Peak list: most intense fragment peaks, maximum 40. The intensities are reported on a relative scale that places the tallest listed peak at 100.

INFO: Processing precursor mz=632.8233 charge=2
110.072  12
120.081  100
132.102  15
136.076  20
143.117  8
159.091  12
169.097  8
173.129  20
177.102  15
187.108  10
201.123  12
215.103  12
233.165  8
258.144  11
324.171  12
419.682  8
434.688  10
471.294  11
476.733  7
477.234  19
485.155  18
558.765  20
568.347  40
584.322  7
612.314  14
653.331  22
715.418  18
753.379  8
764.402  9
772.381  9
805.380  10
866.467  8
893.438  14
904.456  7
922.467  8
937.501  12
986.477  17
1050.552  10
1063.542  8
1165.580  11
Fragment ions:
132.102 y(1) +L
653.331 y(6)
1050.552 y(9) +FIH
1165.580 y(10) +D
215.103 b(2) +VD
612.314 b(5) +FIH
986.477 b(9)
187.108 a(2)
584.322 a(5)
110.072 imm(H)
120.081 imm(F)
136.076 imm(Y)
Peptide call: VDFIHPGYGFL
ID confidence: 99%
Modifications: none
Formula: C63H85N13O15
Calculated monoisotopic mass: 1263.6288 Da
Intensity explained: 42%
Bond coverage: 5 of 10
Cleavage: one end was not made by the enzyme
Residues whose order the peaks leave open: F3-H5, P6-G9

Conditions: The sample was prepared from Saccharomyces cerevisiae. Experimental condition: material: affinity-purified protein complexes from cell lysate; medium: YPD rich medium; time: grown to OD600 1.0; extract: anti-FLAG or IgG bead affinity purification, on-bead trypsin digest. The peptides result from digestion with trypsin. MS/MS on Q Exactive HF, fragmentation by HCD.